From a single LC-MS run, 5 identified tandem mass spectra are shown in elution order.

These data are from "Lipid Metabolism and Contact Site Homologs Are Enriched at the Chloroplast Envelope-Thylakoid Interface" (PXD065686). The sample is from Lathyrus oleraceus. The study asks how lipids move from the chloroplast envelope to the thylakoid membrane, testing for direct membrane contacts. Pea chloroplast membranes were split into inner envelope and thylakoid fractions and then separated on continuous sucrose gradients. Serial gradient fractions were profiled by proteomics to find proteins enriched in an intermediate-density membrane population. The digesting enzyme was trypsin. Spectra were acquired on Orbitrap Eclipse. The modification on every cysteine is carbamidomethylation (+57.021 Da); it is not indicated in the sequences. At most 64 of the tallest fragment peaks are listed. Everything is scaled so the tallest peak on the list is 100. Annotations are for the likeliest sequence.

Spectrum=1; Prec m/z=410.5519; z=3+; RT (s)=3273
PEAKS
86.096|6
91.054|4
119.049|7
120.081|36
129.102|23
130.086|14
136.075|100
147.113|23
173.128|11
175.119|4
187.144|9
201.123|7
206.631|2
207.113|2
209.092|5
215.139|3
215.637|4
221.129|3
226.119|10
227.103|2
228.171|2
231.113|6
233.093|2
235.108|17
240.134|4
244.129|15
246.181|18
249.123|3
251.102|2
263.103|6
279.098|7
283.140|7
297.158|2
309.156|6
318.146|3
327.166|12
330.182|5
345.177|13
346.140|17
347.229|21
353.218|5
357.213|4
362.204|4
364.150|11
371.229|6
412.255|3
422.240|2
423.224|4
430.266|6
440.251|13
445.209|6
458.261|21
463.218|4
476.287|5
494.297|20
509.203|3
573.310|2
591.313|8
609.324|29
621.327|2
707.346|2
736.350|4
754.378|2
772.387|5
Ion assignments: [(86.096, "imm L/I"), (120.081, "imm F"), (129.102, "y_1-H2O"), (130.086, "y_1-NH3"), (136.075, "imm Y"), (147.113, "y_1"), (173.128, "TV-CO internal"), (187.144, "TI-CO internal"), (201.123, "TV internal"), (215.139, "TI internal"), (221.129, "FT-CO internal"), (226.119, "b_2-H2O"), (227.103, "b_2-NH3"), (228.171, "y_2-H2O"), (231.113, "FT-H2O internal"), (235.108, "DF-CO internal"), (244.129, "b_2"), (246.181, "y_2"), (249.123, "FT internal"), (251.102, "YD-CO internal"), (263.103, "DF internal"), (279.098, "YD internal"), (327.166, "b_3-H2O"), (345.177, "b_3"), (346.140, "DFT-H2O internal"), (347.229, "y_3"), (364.150, "DFT internal"), (430.266, "a_4"), (440.251, "b_4-H2O"), (458.261, "b_4"), (463.218, "DFTV internal"), (476.287, "y_4-H2O"), (494.297, "y_4"), (591.313, "y_5-H2O"), (609.324, "y_5"), (621.327, "b_5"), (736.350, "b_6"), (754.378, "y_6-H2O"), (772.387, "y_6")]
Putative IDs:
  DKTIYDFTVK	99%

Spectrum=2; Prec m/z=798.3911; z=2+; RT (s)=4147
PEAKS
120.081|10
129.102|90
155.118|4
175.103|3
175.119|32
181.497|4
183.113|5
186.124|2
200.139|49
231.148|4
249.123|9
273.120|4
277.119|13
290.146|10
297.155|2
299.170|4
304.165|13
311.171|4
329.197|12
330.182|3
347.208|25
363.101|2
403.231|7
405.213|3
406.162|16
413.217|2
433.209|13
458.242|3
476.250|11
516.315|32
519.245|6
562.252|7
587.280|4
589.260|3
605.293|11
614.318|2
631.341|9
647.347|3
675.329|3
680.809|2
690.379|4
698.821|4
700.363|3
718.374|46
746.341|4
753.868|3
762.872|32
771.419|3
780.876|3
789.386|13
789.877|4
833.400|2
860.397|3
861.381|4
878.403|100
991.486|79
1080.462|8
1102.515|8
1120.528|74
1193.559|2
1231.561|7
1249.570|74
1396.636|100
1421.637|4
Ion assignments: [(120.081, "imm F"), (175.119, "y_1"), (183.113, "b_2-NH3"), (200.139, "b_2"), (249.123, "FE-CO internal"), (273.120, "y_2-NH3"), (277.119, "FE internal"), (290.146, "y_2"), (329.197, "b_3-H2O"), (330.182, "b_3-NH3"), (347.208, "b_3"), (403.231, "y_3"), (405.213, "KFE internal"), (406.162, "FEE internal"), (458.242, "b_4-H2O"), (476.250, "b_4"), (516.315, "y_4"), (519.245, "FEEL internal"), (587.280, "b_5-H2O"), (605.293, "b_5"), (614.318, "y_5-NH3"), (631.341, "y_5"), (690.379, "a_6"), (698.821, "y_11++"), (700.363, "b_6-H2O"), (718.374, "b_6"), (753.868, "y_12-H2O++"), (762.872, "y_12++"), (789.386, "precursor-H2O++"), (789.877, "precursor-NH3++"), (860.397, "b_7-H2O"), (861.381, "b_7-NH3"), (878.403, "b_7"), (991.486, "y_8"), (1080.462, "b_9"), (1102.515, "y_9-H2O"), (1120.528, "y_9"), (1193.559, "b_10"), (1231.561, "y_10-H2O"), (1249.570, "y_10"), (1396.636, "y_11")]
Putative IDs:
  AKFEELCSDLLDR	99%

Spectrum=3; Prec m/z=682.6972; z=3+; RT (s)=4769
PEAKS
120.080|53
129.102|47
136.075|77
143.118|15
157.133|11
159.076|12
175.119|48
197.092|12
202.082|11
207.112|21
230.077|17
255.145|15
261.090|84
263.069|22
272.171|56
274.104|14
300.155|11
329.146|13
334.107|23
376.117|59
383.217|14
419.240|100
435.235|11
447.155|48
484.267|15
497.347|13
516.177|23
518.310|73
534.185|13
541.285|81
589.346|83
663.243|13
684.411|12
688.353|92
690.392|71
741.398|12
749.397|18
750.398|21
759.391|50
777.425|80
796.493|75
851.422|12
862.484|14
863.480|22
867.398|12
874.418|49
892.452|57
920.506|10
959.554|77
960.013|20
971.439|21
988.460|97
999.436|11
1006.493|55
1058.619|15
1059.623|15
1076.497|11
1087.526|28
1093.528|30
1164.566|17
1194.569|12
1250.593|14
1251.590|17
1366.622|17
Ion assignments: [(120.080, "imm F"), (136.075, "imm Y"), (175.119, "y_1"), (300.155, "LAD internal"), (329.146, "VND internal"), (383.217, "y_3"), (484.267, "y_4"), (497.347, "b_5"), (541.285, "y_5"), (688.353, "y_6"), (759.391, "y_7"), (796.493, "b_8"), (874.418, "y_8"), (959.554, "b_9"), (971.439, "y_9-NH3"), (988.460, "y_9"), (1058.619, "b_10"), (1059.623, "b_10 isotope"), (1087.526, "y_10"), (1250.593, "y_11"), (1251.590, "y_11 isotope")]
Putative IDs:
  KLAALADLYVNDAFGTAHR	99%

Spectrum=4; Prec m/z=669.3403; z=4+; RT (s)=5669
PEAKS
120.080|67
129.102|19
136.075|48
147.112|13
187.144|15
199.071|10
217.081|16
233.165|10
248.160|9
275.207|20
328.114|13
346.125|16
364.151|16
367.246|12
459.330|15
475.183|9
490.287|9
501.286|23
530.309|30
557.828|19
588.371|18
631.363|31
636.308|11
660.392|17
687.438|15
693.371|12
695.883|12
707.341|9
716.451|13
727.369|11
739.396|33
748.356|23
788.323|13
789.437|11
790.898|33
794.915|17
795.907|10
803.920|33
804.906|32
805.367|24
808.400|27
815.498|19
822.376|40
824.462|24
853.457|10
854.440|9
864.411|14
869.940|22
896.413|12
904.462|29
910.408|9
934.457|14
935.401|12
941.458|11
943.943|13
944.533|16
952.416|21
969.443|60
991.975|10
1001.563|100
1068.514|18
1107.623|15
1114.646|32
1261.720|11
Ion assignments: [(120.080, "imm F"), (129.102, "y_1-H2O"), (147.112, "y_1"), (199.071, "ES-H2O internal"), (217.081, "ES internal"), (275.207, "y_2"), (328.114, "ESE-H2O internal"), (346.125, "ESE internal"), (364.151, "SEF internal"), (459.330, "y_4"), (501.286, "y_9++"), (557.828, "y_10++"), (588.371, "y_5"), (631.363, "y_11++"), (636.308, "b_6"), (687.438, "y_6"), (695.883, "y_12++"), (707.341, "b_7"), (739.396, "y_13++"), (794.915, "y_14-H2O++"), (803.920, "y_14++"), (815.498, "y_7"), (822.376, "b_8"), (853.457, "y_15++"), (944.533, "y_8"), (952.416, "b_9-NH3"), (969.443, "b_9"), (1001.563, "y_9"), (1068.514, "b_10"), (1114.646, "y_10"), (1261.720, "y_11")]
Putative IDs:
  NGDVHLADFVESEFLGEQVEAIKK	99%
Likely interfering peptide: RPIYYDEGTRPM[Oxidation]LYDEGLEITK, charge 4, m/z 669.58; its peaks: y_2 248.160, b_3 367.246, y_4 490.287, b_4 530.309, y_6 660.392, b_5 693.371, y_7 789.437, b_6 808.400, y_8 904.462

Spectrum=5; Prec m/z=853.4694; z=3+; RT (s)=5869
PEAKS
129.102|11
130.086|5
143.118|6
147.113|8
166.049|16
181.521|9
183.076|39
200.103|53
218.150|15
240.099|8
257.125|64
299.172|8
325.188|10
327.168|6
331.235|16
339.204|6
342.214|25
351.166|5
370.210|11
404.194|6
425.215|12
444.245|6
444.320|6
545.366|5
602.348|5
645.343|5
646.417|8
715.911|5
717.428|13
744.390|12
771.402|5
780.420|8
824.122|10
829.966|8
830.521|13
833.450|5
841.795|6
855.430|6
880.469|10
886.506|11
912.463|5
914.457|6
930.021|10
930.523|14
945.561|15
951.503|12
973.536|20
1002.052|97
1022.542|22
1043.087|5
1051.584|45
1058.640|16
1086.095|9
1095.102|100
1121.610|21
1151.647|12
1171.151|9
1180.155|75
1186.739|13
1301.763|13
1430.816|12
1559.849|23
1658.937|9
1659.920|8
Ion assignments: [(129.102, "y_1-H2O"), (130.086, "y_1-NH3"), (147.113, "y_1"), (183.076, "b_2-NH3"), (200.103, "b_2"), (218.150, "y_2"), (240.099, "b_3-NH3"), (257.125, "b_3"), (299.172, "QGL internal"), (331.235, "y_3"), (342.214, "a_4"), (370.210, "b_4"), (444.320, "y_4"), (545.366, "y_5"), (646.417, "y_6"), (715.911, "y_13++"), (780.420, "y_14++"), (829.966, "y_15++"), (886.506, "y_16++"), (912.463, "b_18-H2O++"), (930.021, "y_17++"), (930.523, "y_17++ isotope"), (945.561, "y_9"), (973.536, "y_18++"), (1002.052, "y_19++"), (1043.087, "y_20-NH3++"), (1051.584, "y_20++"), (1058.640, "y_10"), (1086.095, "y_21-H2O++"), (1095.102, "y_21++"), (1151.647, "y_22++"), (1180.155, "y_23++"), (1186.739, "y_11"), (1301.763, "y_12"), (1430.816, "y_13"), (1559.849, "y_14"), (1658.937, "y_15")]
Putative IDs:
  AQGLSVGSSLVEEDKLDLATTLLAK	99%